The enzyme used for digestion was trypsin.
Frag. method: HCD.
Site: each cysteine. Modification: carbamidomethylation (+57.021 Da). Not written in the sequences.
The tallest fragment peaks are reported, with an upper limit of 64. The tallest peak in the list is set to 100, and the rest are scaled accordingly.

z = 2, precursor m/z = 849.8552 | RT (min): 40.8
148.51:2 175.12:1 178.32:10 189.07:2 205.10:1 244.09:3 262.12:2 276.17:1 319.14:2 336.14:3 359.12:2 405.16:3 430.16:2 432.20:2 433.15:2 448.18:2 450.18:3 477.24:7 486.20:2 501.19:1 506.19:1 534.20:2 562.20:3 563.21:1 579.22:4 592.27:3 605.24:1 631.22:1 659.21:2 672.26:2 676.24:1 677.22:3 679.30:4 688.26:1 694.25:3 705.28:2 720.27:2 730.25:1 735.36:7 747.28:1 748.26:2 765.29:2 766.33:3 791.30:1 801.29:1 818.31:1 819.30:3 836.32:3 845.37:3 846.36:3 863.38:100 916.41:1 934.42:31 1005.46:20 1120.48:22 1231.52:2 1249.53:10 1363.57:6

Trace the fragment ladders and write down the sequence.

For the precursor at m/z 849.8552 in charge state 2+, the neutral mass is 1697.696 Da.

y series read C-terminus first; origin at water plus a proton (19.018):
y1 175.12: +156.10 = R
y2 276.17: +101.05 = T
y4 477.24: +201.07 = perhaps N + S (order unknown)
y5 592.27: +115.03 = D
y6 679.30: +87.03 = S
y7 766.33: +87.03 = S
y8 863.38: +97.05 = P
y9 934.42: +71.04 = A
y10 1005.46: +71.04 = A
y11 1120.48: +115.02 = D
y12 1249.53: +129.05 = E
y13 1363.57: +114.04 = N
Subtract the last y ion from the whole peptide (MH+): 335.13 = an unread stretch

b series (read from the N-terminus; start 1.007, a proton):
b2 189.07: +188.06 = perhaps G + M, or S + T (order unknown)
b3 336.14: +147.07 = F
b4 450.18: +114.04 = N
b5 579.22: +129.04 = E
b6 694.25: +115.03 = D
b7 765.29: +71.04 = A
b8 836.32: +71.03 = A

These steps get as far as [188.06]FNEDAAPSSD[201.07]TR, leaving the gaps open.

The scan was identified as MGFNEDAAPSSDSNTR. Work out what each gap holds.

MG accounts for the 188.06 gap (calc. 188.062).
SN accounts for the 201.07 gap (calc. 201.075).
The peptide's calculated mass is 1697.695 Da.

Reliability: firm
Fragment assignments: y1 175.12; y2 276.17; y4 477.24; y5 592.27; y6 679.30; y7 766.33; y8 863.38; y8²⁺ 432.20; y9 934.42; y10 1005.46; y11 1120.48; y12 1249.53; y13 1363.57; b2 189.07; b3 336.14; b4 450.18; b5 579.22; b6 694.25; b7 765.29; b8 836.32; y8-H2O 845.37; y8-NH3 846.36; y9-H2O 916.41; y12-H2O 1231.52; b4-NH3 433.15; b5-NH3 562.20; b6-H2O 676.24; b6-NH3 677.22; b7-H2O 747.28; b7-NH3 748.26; b8-H2O 818.31; b8-NH3 819.30; int(GF) 205.10; int(NE) 244.09; int(FN) 262.12; int(GFN) 319.14; int(NED) 359.12; int(NEDA) 430.16; int(GFNE) 448.18; int(FNED) 506.19